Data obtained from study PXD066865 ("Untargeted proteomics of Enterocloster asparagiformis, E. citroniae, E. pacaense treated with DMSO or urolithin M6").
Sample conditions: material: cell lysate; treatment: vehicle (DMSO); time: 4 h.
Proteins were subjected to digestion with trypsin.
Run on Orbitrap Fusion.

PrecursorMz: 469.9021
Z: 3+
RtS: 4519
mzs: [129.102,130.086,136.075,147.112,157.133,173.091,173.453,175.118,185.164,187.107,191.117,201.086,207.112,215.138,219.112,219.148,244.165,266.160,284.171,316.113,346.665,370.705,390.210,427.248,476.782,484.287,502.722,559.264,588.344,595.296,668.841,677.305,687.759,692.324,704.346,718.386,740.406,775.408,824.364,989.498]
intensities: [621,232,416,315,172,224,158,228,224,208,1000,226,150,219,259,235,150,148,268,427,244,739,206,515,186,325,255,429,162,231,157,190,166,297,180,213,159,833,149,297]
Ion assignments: [(191.117, "a2"), (775.408, "y7"), (129.102, "y1-18"), (316.113, "int(AED)"), (136.075, "imm(Y)"), (147.112, "y1"), (989.498, "y9"), (284.171, "y2"), (219.112, "b2"), (130.086, "y1-17"), (595.296, "y11^2"), (718.386, "y6"), (704.346, "precursor^2"), (266.160, "y2-18")]
Peptide call: AFAEDVGSAYIHK
Match probability: 99%
Mods: none | Chemical formula: C64H94N16O20 | Monoisotopic mass: 1406.6830 Da | Mass error: +1.0 ppm | Explained intensity: 46% | Bonds covered: 6 of 12 | Observed mass: 1406.684 Da | Residues the ladder does not order: A1-F2, A3-E4, D5-V6, S8-I11